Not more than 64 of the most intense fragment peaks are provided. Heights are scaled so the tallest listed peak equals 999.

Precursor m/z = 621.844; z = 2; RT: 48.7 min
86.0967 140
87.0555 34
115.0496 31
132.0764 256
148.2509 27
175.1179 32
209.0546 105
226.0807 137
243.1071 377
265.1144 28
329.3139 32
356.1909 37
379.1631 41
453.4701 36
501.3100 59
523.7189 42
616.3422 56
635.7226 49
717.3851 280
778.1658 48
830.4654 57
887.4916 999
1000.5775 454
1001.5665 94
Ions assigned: immonium L/I (86.0967) | a1+ (87.0555) | y1+ (175.1179) | b2-NH3+ (226.0807) | b2+ (243.1071) | b3+ (356.1909) | y4+ (501.3100) | y5+ (616.3422) | y6+ (717.3851) | y7+ (830.4654) | y8+ (887.4916) | y9+ (1000.5775)
Rank 1: NQLGITDNLVR, 0.99
Mods: none
Molecular formula: C52H91N17O18
Calculated monoisotopic mass: 1241.6728 Da
Cleavages seen: 7 of 10
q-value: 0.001
Organism: Paramecium tetraurelia
Measured neutral mass: 1241.673 Da
Residues whose order the peaks leave open: N1-Q2, N8-V10

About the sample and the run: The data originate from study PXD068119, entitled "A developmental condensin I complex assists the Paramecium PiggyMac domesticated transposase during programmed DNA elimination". Source species: Paramecium tetraurelia. Proteolytic enzyme: trypsin. The mass spectrometer was timsTOF Pro 2.